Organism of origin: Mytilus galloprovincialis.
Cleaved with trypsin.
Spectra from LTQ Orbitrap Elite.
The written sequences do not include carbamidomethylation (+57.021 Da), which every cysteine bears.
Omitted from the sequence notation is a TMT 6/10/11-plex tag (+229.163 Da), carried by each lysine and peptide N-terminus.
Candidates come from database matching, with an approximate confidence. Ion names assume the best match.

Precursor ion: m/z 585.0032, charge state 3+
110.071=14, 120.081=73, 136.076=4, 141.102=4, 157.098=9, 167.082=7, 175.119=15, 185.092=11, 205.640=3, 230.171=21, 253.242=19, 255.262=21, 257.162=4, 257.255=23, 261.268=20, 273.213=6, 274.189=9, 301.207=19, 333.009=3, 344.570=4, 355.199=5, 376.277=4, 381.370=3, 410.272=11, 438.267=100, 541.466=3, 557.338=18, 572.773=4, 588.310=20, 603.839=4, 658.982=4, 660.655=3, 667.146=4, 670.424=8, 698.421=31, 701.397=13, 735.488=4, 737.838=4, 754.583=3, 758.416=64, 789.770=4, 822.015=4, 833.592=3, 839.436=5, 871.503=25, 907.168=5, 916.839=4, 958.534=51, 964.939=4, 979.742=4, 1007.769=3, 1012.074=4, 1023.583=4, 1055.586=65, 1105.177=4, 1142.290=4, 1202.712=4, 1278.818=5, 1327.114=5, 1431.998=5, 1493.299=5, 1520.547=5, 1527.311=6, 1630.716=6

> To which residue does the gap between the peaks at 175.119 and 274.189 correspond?
The gap equals 99.070 and corresponds to valine (V), which has a residue mass of 99.068.

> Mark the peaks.
175.119 → y1
274.189 → y2
588.310 → y5
701.397 → y6
758.416 → y7
871.503 → y8
958.534 → y9
1055.586 → y10
301.207 → b1
438.267 → b2
698.421 → b4
257.162 → y2-NH3
273.213 → a1
410.272 → a2
557.338 → a3
670.424 → a4
157.098 → PS-CO internal
167.082 → PS-H2O internal
185.092 → PS internal
355.199 → PSIG internal
110.071 → H immonium
120.081 → F immonium
230.171 → tag ion

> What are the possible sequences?
AHFLPSIGIGQEVR
Probability: 0.99

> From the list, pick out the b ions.
b1, b2 and b4.

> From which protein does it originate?
Dynein heavy chain, axonemal (MGAL_10B063052, A0A8B6HBF9), residues 675 to 688.

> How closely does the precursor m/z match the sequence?
Calculation gives m/z 585.0035, hence an error of -0.4 ppm.